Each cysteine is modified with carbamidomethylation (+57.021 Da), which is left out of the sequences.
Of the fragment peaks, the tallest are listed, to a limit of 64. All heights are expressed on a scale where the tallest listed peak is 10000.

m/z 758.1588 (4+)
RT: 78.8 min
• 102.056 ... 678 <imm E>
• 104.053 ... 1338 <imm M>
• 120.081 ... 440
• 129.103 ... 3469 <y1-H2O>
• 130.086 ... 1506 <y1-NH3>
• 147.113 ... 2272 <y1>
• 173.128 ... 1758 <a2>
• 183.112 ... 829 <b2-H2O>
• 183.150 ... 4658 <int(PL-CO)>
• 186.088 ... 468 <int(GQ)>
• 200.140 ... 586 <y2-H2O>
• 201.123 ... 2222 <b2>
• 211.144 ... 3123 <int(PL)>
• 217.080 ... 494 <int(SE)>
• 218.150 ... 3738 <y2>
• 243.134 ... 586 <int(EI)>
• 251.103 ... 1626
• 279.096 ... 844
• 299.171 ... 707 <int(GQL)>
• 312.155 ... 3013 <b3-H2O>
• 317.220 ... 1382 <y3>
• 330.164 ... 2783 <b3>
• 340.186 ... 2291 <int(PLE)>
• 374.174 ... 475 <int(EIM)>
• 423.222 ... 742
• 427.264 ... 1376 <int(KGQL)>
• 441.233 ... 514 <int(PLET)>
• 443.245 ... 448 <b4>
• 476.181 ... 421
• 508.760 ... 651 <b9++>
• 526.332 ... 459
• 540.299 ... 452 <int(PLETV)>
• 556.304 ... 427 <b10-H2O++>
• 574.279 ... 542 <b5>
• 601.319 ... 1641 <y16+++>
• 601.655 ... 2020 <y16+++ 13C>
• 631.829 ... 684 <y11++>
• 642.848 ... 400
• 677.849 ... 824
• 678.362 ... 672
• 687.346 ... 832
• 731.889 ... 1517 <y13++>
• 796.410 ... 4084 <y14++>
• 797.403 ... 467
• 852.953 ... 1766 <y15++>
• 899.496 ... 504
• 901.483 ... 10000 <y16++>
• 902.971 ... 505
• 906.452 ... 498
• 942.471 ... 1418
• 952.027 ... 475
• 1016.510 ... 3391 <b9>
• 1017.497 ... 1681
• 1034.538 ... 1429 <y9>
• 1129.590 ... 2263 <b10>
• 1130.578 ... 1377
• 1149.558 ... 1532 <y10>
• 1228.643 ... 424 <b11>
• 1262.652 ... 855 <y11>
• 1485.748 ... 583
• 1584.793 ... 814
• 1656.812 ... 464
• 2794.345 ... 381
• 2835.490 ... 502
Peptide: LSEIMEKGQLVPLETVLDMLRDAMVAK
Confidence: 99%
Modified residues: none; Formula: C132H229N33O41S3; Precursor error: +1.7 ppm; Intensity explained: 81%; Cleavages seen: 16 of 26; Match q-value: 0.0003; Protein's organism: Homo sapiens; Measured neutral mass: 3028.606 Da; Residues whose order the peaks leave open: L1-S2, E6-Q9, T15-V16, M19-M24

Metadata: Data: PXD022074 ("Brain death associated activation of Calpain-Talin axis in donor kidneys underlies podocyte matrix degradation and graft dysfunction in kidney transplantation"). Source species: Homo sapiens. Sample conditions: run type: fraction series; material: kidney cortex biopsy, pooled; fraction: gel slice 20. The peptides result from digestion with trypsin. Acquisition instrument: Q Exactive HF.